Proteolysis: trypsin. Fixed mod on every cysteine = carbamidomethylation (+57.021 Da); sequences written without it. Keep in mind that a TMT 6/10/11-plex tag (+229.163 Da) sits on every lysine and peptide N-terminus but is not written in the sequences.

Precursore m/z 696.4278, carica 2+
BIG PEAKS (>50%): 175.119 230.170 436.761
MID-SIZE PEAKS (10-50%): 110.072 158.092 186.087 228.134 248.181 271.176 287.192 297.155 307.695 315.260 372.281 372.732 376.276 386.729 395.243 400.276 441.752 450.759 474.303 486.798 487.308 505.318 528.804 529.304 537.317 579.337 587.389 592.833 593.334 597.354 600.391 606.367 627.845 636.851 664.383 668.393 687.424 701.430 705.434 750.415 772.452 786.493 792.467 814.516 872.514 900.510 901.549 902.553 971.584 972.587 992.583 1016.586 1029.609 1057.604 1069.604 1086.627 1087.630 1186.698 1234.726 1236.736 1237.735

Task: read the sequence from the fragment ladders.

Charge 2+ and m/z 696.4278 put the neutral mass of the precursor at 1390.841 Da.

y ions, from the C-terminus, starting at water plus a proton (19.018):
y1 376.276: +357.258 = K(+229.16)
y2 505.318: +129.042 = E
y3 606.367: +101.049 = T
y4 705.434: +99.067 = V
y5 792.467: +87.033 = S
y7 992.583: +200.116 = maybe L/I + S, or T + V; order not shown
From the last y ion to the intact peptide (MH+): 399.27 = maybe A + V, or G + L/I, after taking off the terminal +229.16; order not shown

The b ions, taken from the N-terminus, build up from a proton (1.007):
b1 287.192: +286.185 = G with the terminal +229.16
b2 400.276: +113.084 = L/I
b3 487.308: +87.032 = S
b4 600.391: +113.083 = L/I
b5 687.424: +87.033 = S
b6 786.493: +99.069 = V
b8 1016.586: +230.093 = maybe E + T, or M + V; order not shown
What remains between the final b ion and the whole peptide (MH+, less water)? 357.25 = K(+229.16)

The matched peptide reads GISLSVTEK and has a calculated mass of 1390.844 Da. The steps do not tell L from I, so the letters chosen there are not shown by the ladders.

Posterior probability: 0.99
Fragment ions:
whole tag	230.170
b1	287.192
a2	372.281
y1	376.276
b2	400.276
b3	487.308
y2	505.318
b4	600.391
y3	606.367
b5	687.424
y4	705.434
b6	786.493
y5	792.467
y7	992.583
b8	1016.586
Probably co-isolated: RVEASQVGQSLNLSVIR, charge 3, m/z 695.74; its peaks: y1 175.119, y4 474.303, y5 587.389, y6 701.430, b5 772.452, y7 814.516, b6 900.510, y8 901.549, y9 1029.609, y10 1086.627